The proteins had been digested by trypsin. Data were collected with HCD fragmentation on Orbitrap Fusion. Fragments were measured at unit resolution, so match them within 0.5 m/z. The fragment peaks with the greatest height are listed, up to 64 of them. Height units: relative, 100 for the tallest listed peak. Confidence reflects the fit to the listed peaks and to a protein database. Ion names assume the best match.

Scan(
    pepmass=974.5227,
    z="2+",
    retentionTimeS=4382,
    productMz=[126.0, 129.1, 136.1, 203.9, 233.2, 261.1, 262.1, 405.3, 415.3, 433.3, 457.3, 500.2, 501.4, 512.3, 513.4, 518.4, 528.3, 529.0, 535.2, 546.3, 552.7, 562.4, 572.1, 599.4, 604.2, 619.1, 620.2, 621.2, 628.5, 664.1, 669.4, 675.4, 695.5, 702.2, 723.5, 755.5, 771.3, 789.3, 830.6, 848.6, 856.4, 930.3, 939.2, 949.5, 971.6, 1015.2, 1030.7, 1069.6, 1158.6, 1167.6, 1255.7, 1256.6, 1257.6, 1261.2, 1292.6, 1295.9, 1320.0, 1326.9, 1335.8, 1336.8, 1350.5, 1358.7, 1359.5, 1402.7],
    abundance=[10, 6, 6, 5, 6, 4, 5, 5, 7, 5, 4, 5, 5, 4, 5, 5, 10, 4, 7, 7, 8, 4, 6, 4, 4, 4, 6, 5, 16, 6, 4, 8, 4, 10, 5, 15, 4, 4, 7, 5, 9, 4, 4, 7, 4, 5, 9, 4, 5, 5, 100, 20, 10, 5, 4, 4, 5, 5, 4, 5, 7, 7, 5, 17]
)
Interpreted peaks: y2 (262.1), y7 (755.5), y8 (856.4), y9 (1030.7), y10 (1158.6), y11 (1255.7), y11++ (628.5), y12 (1402.7), y12++ (702.2), b2 (261.1), b4 (433.3), b5 (546.3), b4-H2O (415.3), b5-H2O (528.3), b6-H2O (675.4), a2 (233.2), a4 (405.3), a5 (518.4), y11 isotope (1256.6)
Candidate peptides:
#1 LFATLFPQC[+71.0371]TPPTVVSR: 85%
#2 something unlisted: 15%
Mods: propionamide on C9 | Calculated monoisotopic mass: 1947.0288 Da | Mass error: +1.0 ppm